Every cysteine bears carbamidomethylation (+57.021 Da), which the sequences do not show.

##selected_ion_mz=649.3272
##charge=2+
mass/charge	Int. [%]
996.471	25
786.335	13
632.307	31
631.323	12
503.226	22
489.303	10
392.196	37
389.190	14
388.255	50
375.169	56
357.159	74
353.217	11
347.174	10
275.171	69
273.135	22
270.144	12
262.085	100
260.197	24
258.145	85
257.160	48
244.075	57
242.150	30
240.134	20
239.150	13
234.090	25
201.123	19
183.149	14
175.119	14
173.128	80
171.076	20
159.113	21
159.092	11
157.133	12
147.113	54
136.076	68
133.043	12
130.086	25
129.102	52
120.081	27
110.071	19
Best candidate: SISVM[+15.9949]NDLFQK 0.90
Molecular formula: C56H92N14O19S; Mass error: +1.1 ppm; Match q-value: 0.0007; Protein: Testis-expressed protein 10 (LOC126912904, A0A9R0EDX1); Location: 480-490
Marked peaks: [(147.113, "y(1)"), (275.171, "y(2)"), (201.123, "b(2)"), (129.102, "y(1)-H2O"), (130.086, "y(1)-NH3"), (257.160, "y(2)-H2O"), (258.145, "y(2)-NH3"), (270.144, "b(3)-H2O"), (173.128, "a(2)"), (120.081, "immonium F")]

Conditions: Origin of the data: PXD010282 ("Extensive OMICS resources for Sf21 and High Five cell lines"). Species in the dataset: Spodoptera frugiperda and Trichoplusia ni. The protease used was trypsin. The peak lists were processed by MaxQuant, which moves fragments of known charge to their 1+ m/z.